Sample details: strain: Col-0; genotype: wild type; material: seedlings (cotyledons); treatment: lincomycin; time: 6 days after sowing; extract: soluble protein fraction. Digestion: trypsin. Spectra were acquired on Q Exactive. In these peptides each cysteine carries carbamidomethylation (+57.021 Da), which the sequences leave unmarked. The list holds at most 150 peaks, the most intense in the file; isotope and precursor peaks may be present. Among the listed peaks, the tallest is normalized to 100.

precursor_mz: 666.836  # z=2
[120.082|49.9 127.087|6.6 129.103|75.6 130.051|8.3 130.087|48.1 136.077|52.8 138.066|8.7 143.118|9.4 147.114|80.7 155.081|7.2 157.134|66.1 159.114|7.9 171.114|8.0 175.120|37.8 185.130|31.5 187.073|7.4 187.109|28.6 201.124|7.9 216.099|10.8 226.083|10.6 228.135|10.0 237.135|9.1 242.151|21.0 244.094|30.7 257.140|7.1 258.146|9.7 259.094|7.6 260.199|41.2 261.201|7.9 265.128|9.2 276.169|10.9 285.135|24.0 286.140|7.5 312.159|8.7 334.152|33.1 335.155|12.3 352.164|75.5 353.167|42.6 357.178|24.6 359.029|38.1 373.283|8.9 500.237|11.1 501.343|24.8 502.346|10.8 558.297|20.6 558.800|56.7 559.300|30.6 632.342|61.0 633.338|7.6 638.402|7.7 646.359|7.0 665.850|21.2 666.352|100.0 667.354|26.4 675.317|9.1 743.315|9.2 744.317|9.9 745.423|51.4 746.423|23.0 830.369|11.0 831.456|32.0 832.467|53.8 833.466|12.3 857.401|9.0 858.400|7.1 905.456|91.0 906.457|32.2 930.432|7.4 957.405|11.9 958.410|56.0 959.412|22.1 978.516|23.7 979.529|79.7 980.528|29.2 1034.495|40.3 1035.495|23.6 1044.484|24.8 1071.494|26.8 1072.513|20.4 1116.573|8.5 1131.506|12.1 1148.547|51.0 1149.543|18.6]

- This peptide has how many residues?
  11 residues.

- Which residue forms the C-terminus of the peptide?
  Residue: arginine (R).

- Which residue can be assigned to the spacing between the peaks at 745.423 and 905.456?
  Observed 160.033, residue mass 160.031, matched to cysteine (C) with carbamidomethylation.

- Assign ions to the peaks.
  157.134: a2, 175.120: y1, 185.130: b2, 276.169: y2, 357.178: LNE internal, 632.342: y5, 745.423: y6, 746.423: y6 M+1, 905.456: y7, 906.457: y7 M+1, 1034.495: y8, 1035.495: y8 M+1, 1131.506: y9-NH3, 1148.547: y9, 1149.543: y9 M+1

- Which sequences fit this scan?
  ALNECLNEITR
Chance of being right: 0.99
Not ruled out: -

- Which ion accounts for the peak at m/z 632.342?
  The peak at m/z 632.342 is assigned to y5, which represents the last 5 residues (NEITR), charge 1+.